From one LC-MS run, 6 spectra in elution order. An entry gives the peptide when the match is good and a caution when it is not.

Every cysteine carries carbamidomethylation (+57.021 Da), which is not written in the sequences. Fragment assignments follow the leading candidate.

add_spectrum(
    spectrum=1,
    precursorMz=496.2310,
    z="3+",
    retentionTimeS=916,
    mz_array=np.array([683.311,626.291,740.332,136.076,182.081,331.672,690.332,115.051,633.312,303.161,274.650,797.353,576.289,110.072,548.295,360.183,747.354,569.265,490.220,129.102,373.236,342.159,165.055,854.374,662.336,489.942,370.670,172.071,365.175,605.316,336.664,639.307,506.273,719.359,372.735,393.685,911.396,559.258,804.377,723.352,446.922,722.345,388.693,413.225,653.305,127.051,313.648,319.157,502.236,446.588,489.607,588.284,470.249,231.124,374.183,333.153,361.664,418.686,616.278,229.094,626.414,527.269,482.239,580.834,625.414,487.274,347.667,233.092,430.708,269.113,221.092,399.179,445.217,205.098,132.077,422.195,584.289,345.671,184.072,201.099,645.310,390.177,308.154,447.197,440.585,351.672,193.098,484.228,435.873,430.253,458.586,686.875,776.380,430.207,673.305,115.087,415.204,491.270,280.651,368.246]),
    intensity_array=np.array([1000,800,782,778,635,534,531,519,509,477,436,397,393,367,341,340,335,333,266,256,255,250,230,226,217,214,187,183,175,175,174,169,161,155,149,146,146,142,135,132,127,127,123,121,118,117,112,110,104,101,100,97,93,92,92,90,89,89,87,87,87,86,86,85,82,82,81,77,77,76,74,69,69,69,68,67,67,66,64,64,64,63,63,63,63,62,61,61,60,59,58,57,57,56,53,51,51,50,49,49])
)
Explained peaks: y1 +Y at 182.081 | y2 +S at 269.113 | y4 +RG at 482.239 | y5 +S at 569.265 | y6 +G at 626.291 | y6 2+ at 313.648 | y7 +G at 683.311 | y7 2+ at 342.159 | y8 +G at 740.332 | y8 2+ at 370.670 | y9 +G at 797.353 | y9 2+ at 399.179 | y10 +G at 854.374 | y11 +G at 911.396 | b2 +GG at 115.051 | b5 +R(me2)GG at 413.225 | b6 +Y at 576.289 | b7 +G at 633.312 | b8 +G at 690.332 | b8 2+ at 345.671 | b9 +G at 747.354 | b9 2+ at 374.183 | b10 +G at 804.377 | b16 2+ at 653.305 | y7-H2O 2+ at 333.153 | y8-H2O 2+ at 361.664 | y9-H2O 2+ at 390.177 | y10-H2O 2+ at 418.686 | y11-H2O 2+ at 447.197 | b6-NH3 at 559.258 | b7-NH3 at 616.278 | b7-H2O 2+ at 308.154 | b8-NH3 at 673.305 | b8-H2O 2+ at 336.664 | b9-H2O 2+ at 365.175 | b10-H2O 2+ at 393.685 | b11-H2O 2+ at 422.195 | a6 at 548.295 | a7 at 605.316 | a8 at 662.336 | a9 at 719.359 | a10 at 776.380 | int. GGG at 172.071 | int. GY-CO at 193.098 | int. GY at 221.092 | int. GGGG at 229.094 | imm(Y) at 136.076
Top candidate: GGR(me2)GGYGGGGGGSRGSY
Confidence: probable, 85%
Other candidates: something unlisted (outside chance, 15%)
Chemical formula: C60H91N23O22
Precursor mass error: +0.2 ppm
Share of listed intensity explained: 62%
Protein match: Heterogeneous nuclear ribonucleoprotein A3 (HNRNPA3, P51991)
Location: 244-260
Species: Homo sapiens

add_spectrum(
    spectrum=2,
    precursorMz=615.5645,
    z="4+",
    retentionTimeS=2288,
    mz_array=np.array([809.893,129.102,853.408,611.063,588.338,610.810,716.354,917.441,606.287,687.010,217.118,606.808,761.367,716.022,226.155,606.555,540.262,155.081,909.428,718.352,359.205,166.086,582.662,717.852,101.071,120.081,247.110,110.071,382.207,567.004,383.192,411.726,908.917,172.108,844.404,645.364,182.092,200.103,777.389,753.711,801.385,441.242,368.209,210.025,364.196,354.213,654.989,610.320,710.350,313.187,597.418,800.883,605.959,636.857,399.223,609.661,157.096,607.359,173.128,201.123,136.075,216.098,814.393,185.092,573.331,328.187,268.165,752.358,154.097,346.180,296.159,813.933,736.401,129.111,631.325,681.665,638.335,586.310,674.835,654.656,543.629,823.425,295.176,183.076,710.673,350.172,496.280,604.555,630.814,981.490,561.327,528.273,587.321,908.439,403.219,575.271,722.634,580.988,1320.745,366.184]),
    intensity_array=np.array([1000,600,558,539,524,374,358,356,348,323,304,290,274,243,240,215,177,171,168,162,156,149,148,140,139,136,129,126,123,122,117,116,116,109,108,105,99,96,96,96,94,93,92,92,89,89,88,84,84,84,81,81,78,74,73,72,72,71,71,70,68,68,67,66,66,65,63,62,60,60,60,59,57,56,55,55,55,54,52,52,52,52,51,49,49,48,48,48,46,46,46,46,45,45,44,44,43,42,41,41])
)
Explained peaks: y1 +F at 166.086 | y3 +PS at 350.172 | y7 at 777.389 | y11 2+ at 630.814 | y13 2+ +SS at 717.852 | y14 2+ +S at 761.367 | y15 2+ +P at 809.893 | y15 3+ at 540.262 | y16 2+ +S at 853.408 | y17 2+ +Q at 917.441 | y18 2+ +K at 981.490 | y18 3+ at 654.656 | y19 3+ +P at 687.010 | y20 3+ +S at 716.022 | y21 3+ +I at 753.711 | b2 +QA at 200.103 | b3 +I at 313.187 | y14-H2O 2+ at 752.358 | y15-H2O 2+ at 800.883 | y15-NH3 2+ at 801.385 | y16-H2O 2+ at 844.404 | y17-H2O 2+ at 908.439 | y17-NH3 2+ at 908.917 | b2-H2O at 182.092 | b2-NH3 at 183.076 | b3-H2O at 295.176 | b3-NH3 at 296.159 | b4-H2O at 382.207 | b4-NH3 at 383.192 | b6-H2O at 607.359 | b7-NH3 at 736.401 | b7-H2O 2+ at 368.209 | b8-NH3 at 823.425 | b8-H2O 2+ at 411.726 | a1 at 101.071 | a2 at 172.108 | precursor-H2O 4+ at 610.810 | precursor-NH3 4+ at 611.063 | int. SP-CO at 157.096 | int. IS-CO at 173.128 | int. SP at 185.092 | int. IS at 201.123 | int. QS at 216.098 | int. PK at 226.155 | int. PKQ at 354.213 | int. SPKQ at 441.242 | imm(F) at 120.081 | y18 3+ 13C at 654.989 | y20 3+ 13C at 716.354 | y13 2+ 13C at 718.352
Top candidate: QAISPKQSPSSSPTRERSPSPSF at M+1
Confidence: secure, 99%
Chemical formula: C104H168N32O37
Share of listed intensity explained: 59%
Protein match: Choline-phosphate cytidylyltransferase A (PCYT1A, P49585)
Location: 312-334
Species: Homo sapiens

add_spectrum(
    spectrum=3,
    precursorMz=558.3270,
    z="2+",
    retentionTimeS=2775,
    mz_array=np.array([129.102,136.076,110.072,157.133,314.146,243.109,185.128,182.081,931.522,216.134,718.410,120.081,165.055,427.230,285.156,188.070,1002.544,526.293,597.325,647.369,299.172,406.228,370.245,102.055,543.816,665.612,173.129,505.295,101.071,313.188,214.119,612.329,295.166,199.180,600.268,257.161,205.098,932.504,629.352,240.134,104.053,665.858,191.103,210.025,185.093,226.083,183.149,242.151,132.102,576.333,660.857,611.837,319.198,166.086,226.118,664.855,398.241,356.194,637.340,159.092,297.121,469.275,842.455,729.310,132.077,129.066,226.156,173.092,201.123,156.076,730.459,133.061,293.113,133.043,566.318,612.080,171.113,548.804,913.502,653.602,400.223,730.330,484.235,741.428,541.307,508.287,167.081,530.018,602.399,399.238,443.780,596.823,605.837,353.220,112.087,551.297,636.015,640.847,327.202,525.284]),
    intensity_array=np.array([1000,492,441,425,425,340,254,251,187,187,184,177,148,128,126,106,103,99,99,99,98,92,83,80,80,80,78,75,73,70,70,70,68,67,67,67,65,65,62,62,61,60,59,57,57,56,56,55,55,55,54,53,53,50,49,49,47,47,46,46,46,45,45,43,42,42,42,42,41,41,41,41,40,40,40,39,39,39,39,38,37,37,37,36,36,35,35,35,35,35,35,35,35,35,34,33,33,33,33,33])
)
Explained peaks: y2 +TA at 191.103 | y3 +K at 319.198 | y4 +S at 406.228 | y5 +V at 505.295 | y6 +A at 576.333 | y7 +A at 647.369 | y8 +A at 718.410 | y11 +GGV at 931.522 | y12 +A at 1002.544 | b2 +LA at 185.128 | b3 +G at 242.151 | b4 +G at 299.172 | b5 +V at 398.241 | b6 +A at 469.275 | y2-H2O at 173.092 | y7-H2O at 629.352 | y11-H2O at 913.502 | a2 at 157.133 | a5 at 370.245 | int. GGV at 214.119 | int. AGGV at 285.156 | int. VAAA at 313.188
Top candidate: LAGGVAAAVSKTA
Confidence: secure, 99%
Chemical formula: C48H86N14O16
Precursor mass error: +4.3 ppm
Share of listed intensity explained: 25%
Specificity: one end was not made by the enzyme

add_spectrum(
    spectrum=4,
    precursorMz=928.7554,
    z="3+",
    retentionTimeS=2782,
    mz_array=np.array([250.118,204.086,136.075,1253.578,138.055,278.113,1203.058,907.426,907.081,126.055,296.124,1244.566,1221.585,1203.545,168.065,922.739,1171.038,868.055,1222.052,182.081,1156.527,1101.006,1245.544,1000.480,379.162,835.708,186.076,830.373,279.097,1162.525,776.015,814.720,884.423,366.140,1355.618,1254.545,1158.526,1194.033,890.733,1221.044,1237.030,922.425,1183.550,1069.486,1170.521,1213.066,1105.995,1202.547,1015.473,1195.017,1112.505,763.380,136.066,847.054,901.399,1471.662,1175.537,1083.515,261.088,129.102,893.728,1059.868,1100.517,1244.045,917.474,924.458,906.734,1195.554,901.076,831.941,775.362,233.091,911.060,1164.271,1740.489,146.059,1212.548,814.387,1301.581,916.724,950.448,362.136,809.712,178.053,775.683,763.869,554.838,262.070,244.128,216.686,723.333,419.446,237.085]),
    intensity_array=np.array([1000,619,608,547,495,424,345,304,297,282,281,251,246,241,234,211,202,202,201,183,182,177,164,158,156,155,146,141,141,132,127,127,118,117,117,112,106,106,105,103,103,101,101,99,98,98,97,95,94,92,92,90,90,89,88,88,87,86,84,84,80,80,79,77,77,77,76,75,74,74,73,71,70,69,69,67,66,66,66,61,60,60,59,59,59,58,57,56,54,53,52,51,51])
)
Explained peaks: y1 +Y at 182.081 | y2 +N at 296.124 | y7 at 884.423 | y9 +NA at 1069.486 | y10 +S at 1156.527 | y12 +AQ at 1355.618 | y18 2+ at 1015.473 | y20 2+ +GN at 1101.006 | y22 2+ +GM(ox) at 1203.058 | y23 2+ +T at 1253.578 | b2 +NY at 278.113 | b3 +T at 379.162 | b22 2+ at 1195.017 | b23 2+ +V at 1244.566 | b24 2+ +N at 1301.581 | y2-NH3 at 279.097 | y22-CH4SO 2+ at 1171.038 | y22-H2O 2+ at 1194.033 | b2-NH3 at 261.088 | b3-NH3 at 362.136 | b21-H2O 2+ at 1112.505 | a2 at 250.118 | precursor-CH4SO 3+ at 907.081 | precursor-H2O 3+ at 922.425 | precursor-NH3 3+ at 922.739 | imm(Y) at 136.075
Top candidate: NYTGM(ox)GNSTN(deam)KKDAQSNAARDFVNY at M+1
Confidence: favoured, 65%
Other candidates: NYTGM(ox)GNSTNKKDAQ(deam)SNAARDFVNY at M+1 (outside chance, 15%); NYTGM(ox)GN(deam)STNKKDAQSNAARDFVNY at M+1 (outside chance, 5%)
Protein match: ATP-dependent RNA helicase A (DHX9, Q08211)
Location: 44-68
Species: Homo sapiens

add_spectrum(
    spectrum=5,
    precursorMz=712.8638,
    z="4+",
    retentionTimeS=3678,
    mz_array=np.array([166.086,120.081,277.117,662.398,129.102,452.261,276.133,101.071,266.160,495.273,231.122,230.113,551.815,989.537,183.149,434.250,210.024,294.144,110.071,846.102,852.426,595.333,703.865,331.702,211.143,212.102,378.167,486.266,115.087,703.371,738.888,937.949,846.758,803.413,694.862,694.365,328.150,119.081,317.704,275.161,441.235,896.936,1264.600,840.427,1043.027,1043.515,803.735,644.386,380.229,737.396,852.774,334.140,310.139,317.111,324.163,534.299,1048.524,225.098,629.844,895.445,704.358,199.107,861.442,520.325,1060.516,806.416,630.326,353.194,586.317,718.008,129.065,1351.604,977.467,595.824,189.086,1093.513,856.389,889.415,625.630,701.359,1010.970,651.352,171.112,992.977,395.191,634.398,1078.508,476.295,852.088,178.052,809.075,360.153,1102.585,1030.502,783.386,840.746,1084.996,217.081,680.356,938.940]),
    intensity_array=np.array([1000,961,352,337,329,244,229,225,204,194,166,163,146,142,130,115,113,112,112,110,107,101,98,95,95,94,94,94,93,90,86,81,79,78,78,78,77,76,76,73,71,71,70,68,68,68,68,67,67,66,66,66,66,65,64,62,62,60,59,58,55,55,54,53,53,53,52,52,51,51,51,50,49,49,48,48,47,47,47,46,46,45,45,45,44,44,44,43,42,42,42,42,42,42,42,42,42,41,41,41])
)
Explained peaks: y1 +F at 166.086 | y2 +Q at 294.144 | y3 +T at 395.191 | b2 +KH at 266.160 | b3 +S at 353.194 | b4 +V at 452.261 | b5 2+ +P at 275.161 | b6 +L at 662.398 | b6 2+ at 331.702 | b7 2+ +P at 380.229 | b9 +TE at 989.537 | b9 2+ at 495.273 | b10 2+ +L at 551.815 | b11 2+ +S at 595.333 | b13 2+ +SE at 703.371 | b14 2+ +A at 738.888 | y2-H2O at 276.133 | y2-NH3 at 277.117 | y3-NH3 at 378.167 | b4-H2O at 434.250 | b6-H2O at 644.386 | b9-H2O 2+ at 486.266 | b12-H2O 2+ at 629.844 | b13-H2O 2+ at 694.365 | b13-NH3 2+ at 694.862 | int. GA at 129.065 | int. PT-CO at 171.112 | int. PL-CO at 183.149 | int. ST at 189.086 | int. PT at 199.107 | int. PL at 211.143 | int. TQ-H2O at 212.102 | int. SE at 217.081 | int. HS at 225.098 | int. TQ at 230.113 | int. PTE-H2O at 310.139 | int. PTE at 328.150 | int. LPTE at 441.235 | imm(Q) at 101.071 | imm(H) at 110.071 | imm(F) at 120.081
Top candidate: KHSVPLPTELSSEAKTKSESTSGATQF at M+1
Confidence: secure, 99%
Chemical formula: C122H199N33O45
Share of listed intensity explained: 63%
Protein match: MICOS complex subunit MIC27 (APOOL, Q6UXV4)
Location: 218-244
Species: Homo sapiens

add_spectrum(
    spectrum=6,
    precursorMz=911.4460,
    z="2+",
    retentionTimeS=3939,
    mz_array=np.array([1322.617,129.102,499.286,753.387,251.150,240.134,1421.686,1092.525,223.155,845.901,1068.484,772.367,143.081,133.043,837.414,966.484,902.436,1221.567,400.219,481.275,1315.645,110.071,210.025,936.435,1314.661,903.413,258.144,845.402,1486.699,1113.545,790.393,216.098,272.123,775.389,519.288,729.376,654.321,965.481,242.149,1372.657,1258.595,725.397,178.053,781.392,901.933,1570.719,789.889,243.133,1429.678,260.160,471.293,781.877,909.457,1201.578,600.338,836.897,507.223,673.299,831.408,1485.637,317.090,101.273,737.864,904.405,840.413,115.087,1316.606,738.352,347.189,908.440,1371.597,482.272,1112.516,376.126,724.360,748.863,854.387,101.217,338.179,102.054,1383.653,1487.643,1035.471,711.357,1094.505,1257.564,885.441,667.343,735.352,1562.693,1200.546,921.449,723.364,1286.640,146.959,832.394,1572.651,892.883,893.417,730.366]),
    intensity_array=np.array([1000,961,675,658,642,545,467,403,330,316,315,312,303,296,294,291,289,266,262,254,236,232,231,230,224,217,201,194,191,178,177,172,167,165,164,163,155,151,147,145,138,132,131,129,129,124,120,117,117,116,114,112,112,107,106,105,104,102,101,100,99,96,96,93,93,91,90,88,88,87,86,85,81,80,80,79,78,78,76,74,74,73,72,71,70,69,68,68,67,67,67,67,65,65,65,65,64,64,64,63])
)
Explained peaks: y2 +QL at 260.160 | y3 +S at 347.189 | y4 +C at 507.223 | y7 +RCI at 936.435 | y9 +GV at 1092.525 | y10 +E at 1221.567 | y11 +T at 1322.617 | y12 +V at 1421.686 | y13 2+ +K at 775.389 | b2 +AA at 143.081 | b3 +E at 272.123 | b4 +K at 400.219 | b5 +V at 499.286 | b6 +T at 600.338 | b7 +E at 729.376 | b13 2+ at 737.864 | b15 2+ +SQ at 845.402 | y2-H2O at 242.149 | y2-NH3 at 243.133 | y14-NH3 2+ at 831.408 | b5-H2O at 481.275 | b14-H2O 2+ at 772.367 | b15-NH3 2+ at 836.897 | a2 at 115.087 | a5 at 471.293 | precursor-NH3 2+ at 902.436 | int. CSQ at 376.126 | imm(E) at 102.054 | imm(C(cam)) at 133.043 | b15 2+ 13C at 845.901
Top candidate: AAEKVTEGVRCICSQL at M+1
Confidence: probable, 90%
Chemical formula: C74H129N23O26S2
Share of listed intensity explained: 39%
Protein match: Secernin-1 (SCRN1, Q12765)
Location: 176-191
Species: Homo sapiens

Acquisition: Species of origin: Homo sapiens. The peptides come from proteins digested with chymotrypsin. Run on Q Exactive Plus, fragmented with HCD.